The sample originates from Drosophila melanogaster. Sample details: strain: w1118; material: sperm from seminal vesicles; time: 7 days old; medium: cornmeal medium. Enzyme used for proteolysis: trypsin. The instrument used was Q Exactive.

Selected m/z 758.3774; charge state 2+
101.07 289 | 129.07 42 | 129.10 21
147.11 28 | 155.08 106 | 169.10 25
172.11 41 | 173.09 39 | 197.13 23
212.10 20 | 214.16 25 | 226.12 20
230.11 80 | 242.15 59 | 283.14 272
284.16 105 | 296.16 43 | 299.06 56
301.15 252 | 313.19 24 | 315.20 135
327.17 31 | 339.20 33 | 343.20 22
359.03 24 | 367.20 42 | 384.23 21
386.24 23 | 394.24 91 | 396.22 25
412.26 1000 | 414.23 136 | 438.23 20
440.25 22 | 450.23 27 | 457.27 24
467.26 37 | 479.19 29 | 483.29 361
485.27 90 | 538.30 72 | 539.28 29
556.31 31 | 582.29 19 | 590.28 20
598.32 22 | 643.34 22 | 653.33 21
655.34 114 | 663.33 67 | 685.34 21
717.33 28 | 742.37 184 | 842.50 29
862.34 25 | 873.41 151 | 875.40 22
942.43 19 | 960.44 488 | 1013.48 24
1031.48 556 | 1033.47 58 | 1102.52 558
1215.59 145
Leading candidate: ATQLAASMSGDAPPAK
Match confidence: 99%
Elemental formula: C63H106N18O23S; Precursor mass error: +0.2 ppm; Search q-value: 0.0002; Protein match: ATP synthase subunit beta (ATPsynbetaL, Q8T4C4); Organism: Drosophila melanogaster; Observed mass: 1514.740 Da; Order not shown by the fragments: A1-T2, P14-A15
Ions assigned: [(412.26, "y4"), (1102.52, "y12"), (1031.48, "y11"), (960.44, "y10"), (483.29, "y5"), (101.07, "immonium Q"), (283.14, "b3-H2O"), (301.15, "b3"), (742.37, "y8"), (873.41, "y9"), (1215.59, "y13"), (414.23, "b4"), (315.20, "y3"), (655.34, "y7"), (155.08, "b2-H2O"), (394.24, "y4-H2O"), (485.27, "b5"), (230.11, "internal-TQ"), (538.30, "b6-H2O"), (663.33, "y14-H2O++"), (242.15, "internal-QL"), (1033.47, "b11"), (173.09, "b2"), (467.26, "b5-H2O"), (556.31, "b6"), (539.28, "b6-NH3"), (147.11, "y1"), (214.16, "internal-QL-CO"), (169.10, "internal-AP"), (396.22, "b4-H2O"), (457.27, "a5"), (1013.48, "y11-H2O"), (313.19, "internal-QLA"), (386.24, "a4"), (598.32, "y6"), (343.20, "internal-TQL"), (643.34, "b7"), (384.23, "internal-QLAA"), (129.10, "y1-H2O"), (212.10, "internal-TQ-H2O"), (942.43, "y10-H2O")]